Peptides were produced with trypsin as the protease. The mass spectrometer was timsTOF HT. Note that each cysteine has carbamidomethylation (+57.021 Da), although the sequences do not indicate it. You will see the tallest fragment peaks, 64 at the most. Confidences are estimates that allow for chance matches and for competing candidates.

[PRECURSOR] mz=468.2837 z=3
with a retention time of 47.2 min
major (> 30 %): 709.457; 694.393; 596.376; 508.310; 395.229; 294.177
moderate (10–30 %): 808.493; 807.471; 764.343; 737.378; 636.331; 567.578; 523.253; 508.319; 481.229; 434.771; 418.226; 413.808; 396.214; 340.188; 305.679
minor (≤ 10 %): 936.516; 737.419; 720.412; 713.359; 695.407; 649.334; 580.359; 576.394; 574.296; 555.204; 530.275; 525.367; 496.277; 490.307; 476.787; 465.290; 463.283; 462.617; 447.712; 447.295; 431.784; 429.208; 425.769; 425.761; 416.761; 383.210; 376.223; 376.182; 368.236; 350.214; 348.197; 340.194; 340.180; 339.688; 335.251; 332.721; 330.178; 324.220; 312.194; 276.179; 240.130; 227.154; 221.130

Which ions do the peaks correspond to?
294.177 [y2] | 340.188 [internal PIE] | 395.229 [y3] | 462.617 [p-NH3+++] | 490.307 [y4-H2O] | 508.310 [y4] | 596.376 [b5] | 694.393 [y5] | 709.457 [b6] | 807.471 [y6] | 936.516 [y7]

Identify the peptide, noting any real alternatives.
{"KKPIELWLTFK": "firm, 99%"}

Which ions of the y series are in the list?
y2, y3, y4, y5, y6 and y7.

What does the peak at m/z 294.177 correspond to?
mz=294.177; ion=y2; description=the last 2 residues (FK), charge 1+